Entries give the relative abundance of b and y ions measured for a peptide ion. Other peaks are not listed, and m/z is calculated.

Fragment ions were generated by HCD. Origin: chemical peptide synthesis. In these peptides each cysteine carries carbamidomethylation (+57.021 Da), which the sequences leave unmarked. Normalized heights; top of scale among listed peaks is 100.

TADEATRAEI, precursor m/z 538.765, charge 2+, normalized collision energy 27
[
132.102|8 [y1]
173.092|39 [b2]
288.119|16 [b3]
417.162|6 [b4]
473.217|8 [b9++]
488.283|6 [y4]
589.330|17 [y5]
660.367|36 [y6]
745.348|5 [b7]
789.410|27 [y7]
816.385|5 [b8]
904.437|100 [y8]
945.427|12 [b9]
975.474|9 [y9]
]

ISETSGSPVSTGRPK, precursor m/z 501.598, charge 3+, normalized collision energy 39
[
147.113|3 [y1]
201.123|12 [b2]
244.166|10 [y2]
279.672|2 [y5++]
323.188|2 [y6++]
400.267|2 [y3]
421.248|19 [y8++]
457.288|15 [y4]
464.764|2 [y9++]
493.275|2 [y10++]
536.791|3 [y11++]
558.336|20 [y5]
575.267|1 [b6]
587.315|3 [y12++]
645.368|100 [y6]
662.299|2 [b7]
744.436|23 [y7]
841.489|82 [y8]
928.521|10 [y9]
985.543|19 [y10]
1072.575|16 [y11]
1173.622|6 [y12]
]

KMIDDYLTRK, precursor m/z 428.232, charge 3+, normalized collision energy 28
[
147.113|8 [y1]
259.176|12 [y4++]
260.143|2 [b2]
303.214|6 [y2]
340.708|26 [y5++]
373.227|6 [b3]
398.222|10 [y6++]
404.262|100 [y3]
455.735|10 [y7++]
488.254|12 [b4]
512.277|27 [y8++]
517.346|84 [y4]
568.792|4 [b9++]
577.797|43 [y9++]
603.281|49 [b5]
680.409|20 [y5]
766.344|25 [b6]
795.436|16 [y6]
910.463|45 [y7]
1023.547|6 [y8]
]

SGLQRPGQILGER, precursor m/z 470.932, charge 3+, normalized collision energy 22
[
145.061|6 [b2]
237.637|3 [y4++]
258.145|9 [b3]
271.656|5 [b5++]
294.179|2 [y5++]
361.183|20 [y3]
386.203|2 [b4]
412.722|16 [b8++]
435.246|6 [y8++]
469.264|14 [b9++]
474.267|25 [y4]
513.296|28 [y9++]
525.806|3 [b10++]
542.305|3 [b5]
577.325|100 [y10++]
587.351|11 [y5]
633.867|30 [y11++]
662.378|20 [y12++]
824.437|8 [b8]
869.484|3 [y8]
937.521|3 [b9]
]

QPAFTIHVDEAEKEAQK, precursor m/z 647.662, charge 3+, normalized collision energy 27
[
147.113|2 [y1]
346.208|1 [y3]
402.217|1 [y7++]
466.738|2 [y8++]
573.786|2 [y10++]
603.346|2 [y5]
642.315|100 [y11++]
698.857|4 [y12++]
732.389|1 [y6]
749.381|10 [y13++]
803.426|1 [y7]
822.915|2 [y14++]
858.434|5 [y15++]
932.468|1 [y8]
1047.495|3 [y9]
1146.564|1 [y10]
]